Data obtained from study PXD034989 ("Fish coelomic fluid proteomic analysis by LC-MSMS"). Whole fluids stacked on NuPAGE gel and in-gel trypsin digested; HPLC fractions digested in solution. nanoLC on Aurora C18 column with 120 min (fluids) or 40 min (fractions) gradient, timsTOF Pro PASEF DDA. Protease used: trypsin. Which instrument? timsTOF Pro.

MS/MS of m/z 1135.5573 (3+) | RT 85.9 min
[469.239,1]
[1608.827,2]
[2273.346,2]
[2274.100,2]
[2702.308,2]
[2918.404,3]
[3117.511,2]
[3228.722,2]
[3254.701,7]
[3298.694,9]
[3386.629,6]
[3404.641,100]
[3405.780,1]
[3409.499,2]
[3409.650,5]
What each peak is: 469.239 = b6-H2O, 2702.308 = y25, 2918.404 = y27, 3404.641 = precursor
First choice: GTGATVTDFDEDGQLDLLVAHGESASQPISVFK
Match confidence: 60%
Other contenders: anything else [40%]